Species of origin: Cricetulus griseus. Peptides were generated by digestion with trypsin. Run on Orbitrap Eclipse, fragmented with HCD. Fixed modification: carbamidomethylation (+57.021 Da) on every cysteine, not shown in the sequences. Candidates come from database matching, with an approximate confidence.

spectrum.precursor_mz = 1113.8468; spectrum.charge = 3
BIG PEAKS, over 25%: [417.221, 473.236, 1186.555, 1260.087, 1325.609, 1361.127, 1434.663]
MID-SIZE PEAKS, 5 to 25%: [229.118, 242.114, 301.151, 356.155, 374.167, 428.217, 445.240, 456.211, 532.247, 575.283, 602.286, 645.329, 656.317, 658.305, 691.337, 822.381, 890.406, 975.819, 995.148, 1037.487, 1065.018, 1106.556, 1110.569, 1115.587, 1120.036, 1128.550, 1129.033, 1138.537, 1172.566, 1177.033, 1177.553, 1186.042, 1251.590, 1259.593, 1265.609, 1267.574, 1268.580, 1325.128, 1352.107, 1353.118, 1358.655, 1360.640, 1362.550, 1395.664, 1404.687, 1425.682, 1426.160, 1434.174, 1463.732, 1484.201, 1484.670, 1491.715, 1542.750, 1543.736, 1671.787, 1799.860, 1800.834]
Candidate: ATSNVFAMFDQSQIQEFKETFNMIDQNR
ID confidence: 0.99
Lower-ranked matches: none
Modifications: none; Theoretical neutral mass: 3338.5336 Da; Precursor error: -4.5 ppm; Bond coverage: 18 of 27; Source protein: Myosin regulatory light polypeptide 9 (LOC100773545, A0A3L7ICE3); Organism: Cricetulus griseus; Observed mass: 3338.519 Da
What each peak is:
ion	m/z
y3	417.221
y4	532.247
y5	645.329
y7	890.406
y8	1037.487
y9	1138.537
y10	1267.574
y11	1395.664
y12	1542.750
y13	1671.787
y14	1799.860
y18 2+	1128.550
y19 2+	1186.042
y20 2+	1259.593
y21 2+	1325.128
y22 2+	1360.640
y23 2+	1434.174
b4	374.167
b5	473.236
b7	691.337
b8	822.381
y18-NH3 2+	1120.036
y19-H2O 2+	1177.033
y19-NH3 2+	1177.553
y22-NH3 2+	1352.107
b3-H2O	242.114
b4-H2O	356.155
b5-NH3	456.211
b6-H2O	602.286
a5	445.240
internal SNV	301.151
y10 isotope	1268.580